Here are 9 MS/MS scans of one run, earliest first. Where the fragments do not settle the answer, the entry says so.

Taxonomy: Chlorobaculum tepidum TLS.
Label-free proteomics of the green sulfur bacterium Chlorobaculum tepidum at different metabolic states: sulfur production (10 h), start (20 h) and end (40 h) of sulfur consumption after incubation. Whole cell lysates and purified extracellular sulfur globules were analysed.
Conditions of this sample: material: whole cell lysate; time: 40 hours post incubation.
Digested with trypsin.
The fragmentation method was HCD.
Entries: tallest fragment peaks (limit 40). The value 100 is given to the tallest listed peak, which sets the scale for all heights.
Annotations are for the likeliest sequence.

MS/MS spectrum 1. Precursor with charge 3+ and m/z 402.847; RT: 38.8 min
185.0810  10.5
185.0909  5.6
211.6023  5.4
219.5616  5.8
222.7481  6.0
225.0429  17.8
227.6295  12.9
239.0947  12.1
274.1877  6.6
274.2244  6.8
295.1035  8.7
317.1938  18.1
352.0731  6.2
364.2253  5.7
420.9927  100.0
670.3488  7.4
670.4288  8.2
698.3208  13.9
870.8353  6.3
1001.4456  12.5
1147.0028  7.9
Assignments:
- 317.1938: y3
- 227.6295: y4²⁺
- 698.3208: y6
Match: M[Oxidation]M[Oxidation]TLDEHAAR
Confidence: fairly confident
Also possible: n/a
Modified residues: oxidation on M1 and oxidation on M2
Monoisotopic mass: 1205.5169 Da
Source protein: Cobalt transport protein (cbiQ, Q8KFD5)

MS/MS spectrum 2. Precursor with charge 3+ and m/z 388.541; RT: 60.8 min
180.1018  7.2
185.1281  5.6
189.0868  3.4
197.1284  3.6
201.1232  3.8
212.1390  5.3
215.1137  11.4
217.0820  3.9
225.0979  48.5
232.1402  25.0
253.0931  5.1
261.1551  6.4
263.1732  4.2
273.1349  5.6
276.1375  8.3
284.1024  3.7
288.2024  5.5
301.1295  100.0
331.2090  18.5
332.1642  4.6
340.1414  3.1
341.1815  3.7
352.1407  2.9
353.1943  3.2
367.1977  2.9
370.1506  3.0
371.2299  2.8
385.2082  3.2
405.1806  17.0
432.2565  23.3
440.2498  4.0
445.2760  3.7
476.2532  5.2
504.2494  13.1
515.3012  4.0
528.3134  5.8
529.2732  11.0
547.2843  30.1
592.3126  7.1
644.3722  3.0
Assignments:
- 232.1402: y2
- 331.2090: y3
- 432.2565: y4
- 547.2843: y5
- 276.1375: b2
- 405.1806: b3
- 504.2494: b4
- 215.1137: y2-NH3
- 529.2732: y5-H2O
- 212.1390: b2-CH4SO
- 341.1815: b3-CH4SO
- 440.2498: b4-CH4SO
- 476.2532: a4
Match: M[Oxidation]KEVIDTVGR
Confidence: confident
Also possible: n/a
Modified residues: oxidation on M1
Monoisotopic mass: 1162.6016 Da
Source protein: Small ribosomal subunit protein uS9 (rpsI, Q8KBK5)

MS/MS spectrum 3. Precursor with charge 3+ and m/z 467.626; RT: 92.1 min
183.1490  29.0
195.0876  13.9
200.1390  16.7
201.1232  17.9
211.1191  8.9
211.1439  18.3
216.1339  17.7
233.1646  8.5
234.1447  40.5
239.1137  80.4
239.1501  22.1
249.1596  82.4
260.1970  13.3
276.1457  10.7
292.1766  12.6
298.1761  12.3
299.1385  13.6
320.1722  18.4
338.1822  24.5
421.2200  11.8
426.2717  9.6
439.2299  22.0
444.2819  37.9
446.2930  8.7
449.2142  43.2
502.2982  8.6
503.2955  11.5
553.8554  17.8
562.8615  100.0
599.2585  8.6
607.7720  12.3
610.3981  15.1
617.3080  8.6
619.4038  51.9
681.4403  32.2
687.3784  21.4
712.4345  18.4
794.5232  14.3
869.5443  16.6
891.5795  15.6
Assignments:
- 234.1447: y2
- 444.2819: y4
- 869.5443: y8
- 562.8615: y10²⁺
- 619.4038: y11²⁺
- 216.1339: y2-H2O
- 426.2717: y4-H2O
- 553.8554: y10-H2O²⁺
- 610.3981: y11-H2O²⁺
- 249.1596: a2
- 183.1490: int PL-CO
- 201.1232: int LS
- 211.1439: int PL
- 298.1761: int PLS
Match: YIVRPLSKPLSK
Confidence: fairly confident
Also possible: n/a
Modified residues: none
Monoisotopic mass: 1399.8551 Da
Source protein: Putative arsenical pump-driving ATPase (CT1945, Q46366)

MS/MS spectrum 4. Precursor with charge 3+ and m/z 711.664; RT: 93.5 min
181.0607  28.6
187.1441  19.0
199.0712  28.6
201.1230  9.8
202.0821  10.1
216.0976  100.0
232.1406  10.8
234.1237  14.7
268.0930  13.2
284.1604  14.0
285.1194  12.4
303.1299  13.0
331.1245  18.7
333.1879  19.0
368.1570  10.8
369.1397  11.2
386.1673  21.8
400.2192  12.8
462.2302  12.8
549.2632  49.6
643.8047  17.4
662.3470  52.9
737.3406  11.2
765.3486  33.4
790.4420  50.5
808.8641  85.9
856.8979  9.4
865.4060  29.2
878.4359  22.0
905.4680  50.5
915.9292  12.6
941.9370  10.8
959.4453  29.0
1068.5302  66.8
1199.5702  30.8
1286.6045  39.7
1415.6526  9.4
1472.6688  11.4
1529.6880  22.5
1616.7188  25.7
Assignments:
- 232.1406: y2
- 333.1879: y3
- 462.2302: y4
- 549.2632: y5
- 662.3470: y6
- 790.4420: y7
- 905.4680: y8
- 1068.5302: y9
- 1199.5702: y10
- 1286.6045: y11
- 643.8047: y11²⁺
- 1415.6526: y12
- 1472.6688: y13
- 1529.6880: y14
- 765.3486: y14²⁺
- 1616.7188: y15
- 808.8641: y15²⁺
- 865.4060: y16²⁺
- 915.9292: y17²⁺
- 959.4453: y18²⁺
- 216.0976: b2
- 303.1299: b3
- 856.8979: y16-NH3²⁺
- 199.0712: b2-NH3
- 285.1194: b3-H2O
- 386.1673: b4-H2O
- 201.1230: int LS
- 202.0821: int SGG
- 331.1245: int SGGE
Match: SQSTLSGGESMYDKLSETGR
Confidence: confident
Also possible: n/a
Modified residues: none
Monoisotopic mass: 2131.9692 Da
Source protein: site-specific DNA-methyltransferase (adenine-specific) (mod, Q8KDY6)

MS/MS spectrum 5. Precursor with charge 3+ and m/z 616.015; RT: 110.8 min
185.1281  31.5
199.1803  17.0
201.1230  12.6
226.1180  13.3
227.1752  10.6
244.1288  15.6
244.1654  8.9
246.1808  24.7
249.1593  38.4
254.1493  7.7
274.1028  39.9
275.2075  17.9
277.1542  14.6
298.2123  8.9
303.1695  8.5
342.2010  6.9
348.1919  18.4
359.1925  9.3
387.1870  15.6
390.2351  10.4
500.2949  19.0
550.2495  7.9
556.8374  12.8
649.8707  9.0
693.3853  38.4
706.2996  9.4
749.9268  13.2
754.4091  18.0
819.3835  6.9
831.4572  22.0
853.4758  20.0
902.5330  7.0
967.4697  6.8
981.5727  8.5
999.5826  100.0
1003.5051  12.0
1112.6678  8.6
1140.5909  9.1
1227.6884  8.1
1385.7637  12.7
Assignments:
- 246.1808: y2
- 902.5330: y8
- 999.5826: y9
- 500.2949: y9²⁺
- 1112.6678: y10
- 556.8374: y10²⁺
- 1227.6884: y11
- 649.8707: y12²⁺
- 1385.7637: y13
- 693.3853: y13²⁺
- 749.9268: y14²⁺
- 831.4572: y15²⁺
- 185.1281: b2
- 348.1919: b3
- 981.5727: y9-H2O
- 201.1230: int LS
- 249.1593: int IY-CO
- 254.1493: int PGV
- 274.1028: int SAD
- 277.1542: int IY
- 387.1870: int LSAD
Match: AIYLSADIPGVKKEDVK
Confidence: confident
Also possible: n/a
Modified residues: none
Monoisotopic mass: 1845.0248 Da
Source protein: Heat shock protein, Hsp20 family (CT1970, Q8KB28)

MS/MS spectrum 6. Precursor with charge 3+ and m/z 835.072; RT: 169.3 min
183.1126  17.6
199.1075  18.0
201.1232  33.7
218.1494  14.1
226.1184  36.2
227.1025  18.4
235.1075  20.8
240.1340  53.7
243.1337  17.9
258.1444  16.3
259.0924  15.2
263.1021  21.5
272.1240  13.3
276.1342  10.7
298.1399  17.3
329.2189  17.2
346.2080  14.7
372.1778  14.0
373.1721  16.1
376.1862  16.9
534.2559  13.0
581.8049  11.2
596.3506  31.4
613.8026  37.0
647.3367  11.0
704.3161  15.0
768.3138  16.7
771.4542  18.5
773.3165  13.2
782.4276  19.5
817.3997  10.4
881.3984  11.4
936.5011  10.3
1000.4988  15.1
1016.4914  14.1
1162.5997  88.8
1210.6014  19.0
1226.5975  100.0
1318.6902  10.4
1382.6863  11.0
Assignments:
- 218.1494: y2
- 346.2080: y3
- 596.3506: y5
- 782.4276: y6
- 1000.4988: y8
- 1226.5975: y10
- 613.8026: y10²⁺
- 1382.6863: y12
- 1016.4914: y17²⁺
- 201.1232: b2
- 258.1444: b3
- 936.5011: y8-CH4SO
- 1162.5997: y10-CH4SO
- 581.8049: y10-CH4SO²⁺
- 1318.6902: y12-CH4SO
- 183.1126: b2-H2O
- 240.1340: b3-H2O
- 199.1075: int PE-CO
- 227.1025: int PE
- 235.1075: int DF-CO
- 243.1337: int LE
- 259.0924: int EE
- 263.1021: int DF
- 272.1240: int GVD
- 298.1399: int PEA
- 372.1778: int LEE
- 373.1721: int TGVD
- 376.1862: int DFL
- 768.3138: int PEAM[Oxidation]WH
Match: VTGVDFLEEMGVPEAM[Oxidation]WHLQAK
Confidence: fairly confident
Also possible: n/a
Modified residues: oxidation on M16
Monoisotopic mass: 2502.1923 Da
Source protein: Fumarate hydratase class I (fumA, Q8KE57)

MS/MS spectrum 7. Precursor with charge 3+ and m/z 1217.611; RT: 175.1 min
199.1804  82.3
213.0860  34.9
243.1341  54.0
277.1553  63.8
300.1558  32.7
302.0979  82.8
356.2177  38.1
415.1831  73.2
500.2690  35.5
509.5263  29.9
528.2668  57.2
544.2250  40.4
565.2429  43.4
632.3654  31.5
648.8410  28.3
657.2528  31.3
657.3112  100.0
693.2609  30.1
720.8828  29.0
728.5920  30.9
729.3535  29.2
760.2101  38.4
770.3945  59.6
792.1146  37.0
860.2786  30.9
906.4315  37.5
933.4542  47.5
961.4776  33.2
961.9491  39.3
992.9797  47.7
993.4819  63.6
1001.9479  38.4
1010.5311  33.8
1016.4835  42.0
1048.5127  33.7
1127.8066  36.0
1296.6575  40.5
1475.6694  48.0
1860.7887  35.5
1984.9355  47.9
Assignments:
- 565.2429: y4
- 906.4315: y7
- 528.2668: b5
- 770.3945: b7
- 729.3535: y6-CH4SO
- 1016.4835: y17-NH3²⁺
- 199.1804: a2
- 500.2690: a5
Match: LIDGEIEIYILTTQPDIAIDM[Oxidation]NKEIIDM[Oxidation]ENR
Confidence: tentative
Also possible: n/a

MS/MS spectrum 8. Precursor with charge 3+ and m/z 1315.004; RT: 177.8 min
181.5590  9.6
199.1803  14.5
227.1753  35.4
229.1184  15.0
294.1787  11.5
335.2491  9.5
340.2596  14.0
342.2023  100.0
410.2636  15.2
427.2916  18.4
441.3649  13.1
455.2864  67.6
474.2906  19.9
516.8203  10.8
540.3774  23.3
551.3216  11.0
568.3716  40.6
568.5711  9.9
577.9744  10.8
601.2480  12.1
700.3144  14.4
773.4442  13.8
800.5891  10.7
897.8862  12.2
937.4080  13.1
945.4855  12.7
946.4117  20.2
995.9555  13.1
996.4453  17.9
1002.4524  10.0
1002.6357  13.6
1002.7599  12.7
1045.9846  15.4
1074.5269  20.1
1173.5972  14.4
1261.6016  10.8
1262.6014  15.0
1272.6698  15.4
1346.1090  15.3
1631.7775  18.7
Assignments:
- 474.2906: y4
- 773.4442: y7
- 945.4855: y9
- 1074.5269: y10
- 1173.5972: y11
- 1272.6698: y12
- 1631.7775: y31²⁺
- 227.1753: b2
- 342.2023: b3
- 455.2864: b4
- 568.3716: b5
- 199.1803: a2
- 427.2916: a4
- 540.3774: a5
- 229.1184: int LD
- 294.1787: int PPV
- 340.2596: int ILL
- 551.3216: int PPVSGL
Match: LLDILLPPVSGLEESEHVGDEEEAVVVEGDAEVVVEK
Confidence: fairly confident
Also possible: n/a
Modified residues: none
Monoisotopic mass: 3941.9885 Da
Source protein: ATP-dependent protease ATPase subunit HslU (hslU, Q8KD63)

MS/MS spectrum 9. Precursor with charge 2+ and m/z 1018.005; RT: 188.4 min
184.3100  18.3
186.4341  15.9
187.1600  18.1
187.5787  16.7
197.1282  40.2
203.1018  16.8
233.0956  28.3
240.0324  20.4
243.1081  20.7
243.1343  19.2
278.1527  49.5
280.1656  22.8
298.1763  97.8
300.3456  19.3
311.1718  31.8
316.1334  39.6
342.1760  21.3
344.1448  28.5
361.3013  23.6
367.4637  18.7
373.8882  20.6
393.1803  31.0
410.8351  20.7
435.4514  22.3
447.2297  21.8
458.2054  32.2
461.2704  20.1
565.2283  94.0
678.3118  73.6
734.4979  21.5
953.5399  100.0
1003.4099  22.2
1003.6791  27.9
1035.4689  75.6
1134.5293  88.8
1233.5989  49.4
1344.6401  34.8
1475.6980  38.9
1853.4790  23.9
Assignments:
- 278.1527: y2
- 393.1803: y3
- 565.2283: y5
- 678.3118: y6
- 1035.4689: y9
- 1134.5293: y10
- 1233.5989: y11
- 1475.6980: y13
- 447.2297: b4
- 1344.6401: y12-NH3
- 197.1282: b2-H2O
- 298.1763: b3-H2O
- 203.1018: int TT
- 233.0956: int TM
- 243.1081: int NQ
- 243.1343: int EI
- 342.1760: int NQV
- 344.1448: int VDE
Match: ITTMLNQVVDEILGDDMK
Confidence: confident
Also possible: n/a
Modified residues: none
Monoisotopic mass: 2034.0013 Da
Source protein: Thioredoxin reductase (trxB, Q8KE48)